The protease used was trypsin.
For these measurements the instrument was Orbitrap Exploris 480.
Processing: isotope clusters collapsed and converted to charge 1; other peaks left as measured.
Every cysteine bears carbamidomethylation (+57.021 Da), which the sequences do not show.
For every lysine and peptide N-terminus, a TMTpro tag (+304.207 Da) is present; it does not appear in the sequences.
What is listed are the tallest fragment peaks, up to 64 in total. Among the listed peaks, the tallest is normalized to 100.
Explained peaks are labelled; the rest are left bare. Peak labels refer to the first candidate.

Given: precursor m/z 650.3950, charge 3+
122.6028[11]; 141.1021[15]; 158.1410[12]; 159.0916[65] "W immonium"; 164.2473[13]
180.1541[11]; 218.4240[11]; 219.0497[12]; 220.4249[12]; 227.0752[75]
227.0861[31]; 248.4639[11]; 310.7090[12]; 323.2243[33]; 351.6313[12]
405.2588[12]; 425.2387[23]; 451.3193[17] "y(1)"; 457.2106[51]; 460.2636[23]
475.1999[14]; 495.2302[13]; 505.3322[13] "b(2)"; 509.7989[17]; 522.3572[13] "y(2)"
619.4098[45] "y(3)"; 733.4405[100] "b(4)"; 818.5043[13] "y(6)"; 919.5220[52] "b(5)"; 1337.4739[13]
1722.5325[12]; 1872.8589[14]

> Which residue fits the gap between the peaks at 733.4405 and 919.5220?
The separation is 186.0815, consistent with tryptophan (W) at residue mass 186.0793.

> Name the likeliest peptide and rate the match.
* TVIDWVLAGAPAK (prob. 99%)

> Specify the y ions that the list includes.
y1, y2, y3 and y6.